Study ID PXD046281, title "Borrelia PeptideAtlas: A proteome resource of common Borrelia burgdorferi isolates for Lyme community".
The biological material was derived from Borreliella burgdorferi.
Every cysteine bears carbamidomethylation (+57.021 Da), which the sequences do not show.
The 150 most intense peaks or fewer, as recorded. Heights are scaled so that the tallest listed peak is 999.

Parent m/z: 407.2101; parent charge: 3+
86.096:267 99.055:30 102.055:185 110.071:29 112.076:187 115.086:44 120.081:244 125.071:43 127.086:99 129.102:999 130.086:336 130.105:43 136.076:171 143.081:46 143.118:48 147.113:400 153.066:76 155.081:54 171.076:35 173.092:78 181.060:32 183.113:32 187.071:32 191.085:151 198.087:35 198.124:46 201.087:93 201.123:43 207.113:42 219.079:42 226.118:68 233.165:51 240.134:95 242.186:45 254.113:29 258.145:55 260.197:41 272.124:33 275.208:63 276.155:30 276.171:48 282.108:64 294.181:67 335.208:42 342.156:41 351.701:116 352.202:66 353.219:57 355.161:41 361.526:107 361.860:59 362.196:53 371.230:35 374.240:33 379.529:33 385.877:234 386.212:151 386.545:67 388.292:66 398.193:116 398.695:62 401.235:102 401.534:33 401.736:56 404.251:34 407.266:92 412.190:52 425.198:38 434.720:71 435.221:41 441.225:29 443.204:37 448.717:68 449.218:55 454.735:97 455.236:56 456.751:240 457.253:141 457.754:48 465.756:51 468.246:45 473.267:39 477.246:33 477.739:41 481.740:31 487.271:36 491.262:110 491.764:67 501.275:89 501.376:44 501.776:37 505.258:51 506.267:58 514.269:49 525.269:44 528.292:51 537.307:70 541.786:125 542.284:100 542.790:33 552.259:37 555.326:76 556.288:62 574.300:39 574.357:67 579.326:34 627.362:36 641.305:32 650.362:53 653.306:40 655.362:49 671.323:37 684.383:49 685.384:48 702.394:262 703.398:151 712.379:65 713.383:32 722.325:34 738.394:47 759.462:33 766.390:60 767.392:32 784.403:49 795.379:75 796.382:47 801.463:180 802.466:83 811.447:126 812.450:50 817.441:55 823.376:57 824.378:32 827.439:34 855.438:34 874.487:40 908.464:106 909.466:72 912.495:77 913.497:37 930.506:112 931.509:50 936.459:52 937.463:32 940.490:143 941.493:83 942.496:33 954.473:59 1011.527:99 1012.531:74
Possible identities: {"M(ox)AAEVFHTLKG": "99%"}
PTMs: oxidation on M1
Precursor error: +1.5 ppm
Share of listed intensity explained: 32%
Bonds covered: 5 of 10
Peaks accounted for:
86.096 → immonium L/I
102.055 → immonium E
110.071 → immonium H
120.081 → immonium F
155.081 → b2-CH4SO
191.085 → a2
201.123 → y4-NH3 2+
219.079 → b2
226.118 → b3-CH4SO
254.113 → internal AAE-H2O
272.124 → internal AAE
351.701 → y6 2+
352.202 → internal HTL
355.161 → b4-CH4SO
385.877 → precursor-CH4SO 3+
386.212 → precursor-CH4SO 3+ iso1
386.545 → precursor-CH4SO 3+ iso2
401.235 → y7 2+
401.534 → precursor-NH3 3+
401.736 → y7 2+ iso1
443.204 → b8-H2O 2+
456.751 → y8-H2O 2+
457.253 → y8-H2O 2+ iso1
457.754 → y8-H2O 2+ iso2
465.756 → y8 2+
501.275 → y9 2+
501.776 → y9 2+ iso1
555.326 → y5
684.383 → y6-H2O
702.394 → y6
703.398 → y6 iso1
801.463 → y7
802.466 → y7 iso1
912.495 → y8-H2O
913.497 → y8-H2O iso1
930.506 → y8
931.509 → y8 iso1